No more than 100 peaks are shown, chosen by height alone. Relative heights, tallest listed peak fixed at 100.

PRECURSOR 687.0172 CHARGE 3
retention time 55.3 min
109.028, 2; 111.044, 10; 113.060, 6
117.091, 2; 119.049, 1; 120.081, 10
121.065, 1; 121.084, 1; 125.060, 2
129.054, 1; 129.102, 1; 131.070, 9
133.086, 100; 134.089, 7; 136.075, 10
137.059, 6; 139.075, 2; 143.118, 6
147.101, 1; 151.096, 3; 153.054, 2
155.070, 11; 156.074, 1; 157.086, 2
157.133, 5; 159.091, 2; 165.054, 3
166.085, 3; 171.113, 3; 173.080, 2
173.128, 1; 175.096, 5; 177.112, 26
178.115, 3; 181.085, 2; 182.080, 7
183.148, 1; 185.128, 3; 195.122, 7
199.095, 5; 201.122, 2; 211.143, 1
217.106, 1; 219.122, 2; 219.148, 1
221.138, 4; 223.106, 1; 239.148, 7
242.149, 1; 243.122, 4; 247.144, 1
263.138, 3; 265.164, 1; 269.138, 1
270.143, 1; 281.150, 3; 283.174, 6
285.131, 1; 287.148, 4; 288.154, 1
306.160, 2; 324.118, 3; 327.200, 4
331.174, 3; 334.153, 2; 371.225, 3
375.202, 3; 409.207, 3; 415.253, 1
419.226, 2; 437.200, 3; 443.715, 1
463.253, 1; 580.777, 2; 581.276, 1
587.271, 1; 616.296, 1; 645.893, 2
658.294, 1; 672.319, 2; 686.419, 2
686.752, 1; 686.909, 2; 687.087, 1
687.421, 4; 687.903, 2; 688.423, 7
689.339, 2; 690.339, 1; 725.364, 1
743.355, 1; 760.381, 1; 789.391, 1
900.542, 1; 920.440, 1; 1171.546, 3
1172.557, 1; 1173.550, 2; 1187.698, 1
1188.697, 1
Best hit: WFAGNLASGGAAGASSLLFVY (highly likely)
Modified residues: none
Formula: C97H139N23O27
Precursor error: +4.2 ppm
Backbone bonds with an ion: 5 of 20
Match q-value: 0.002
Identified fragments: 120.081: F immonium, 121.084: F immonium 13C, 136.075: Y immonium, 159.091: W immonium, 182.080: y1, 263.138: y2-H2O, 281.150: y2, 306.160: a2, 334.153: b2, 672.319: b6-NH3, 689.339: b6, 690.339: b6 13C, 743.355: b7-NH3, 760.381: b7

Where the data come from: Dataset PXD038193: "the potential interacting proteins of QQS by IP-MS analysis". The sample is from Arabidopsis thaliana. The sample: material: anthers; time: flower stage 12-15; genotype: QQS overexpression (35S:QQS-Flag); extract: anti-FLAG immunoprecipitation. The protease here was trypsin. Recorded with HCD fragmentation (instrument: LTQ).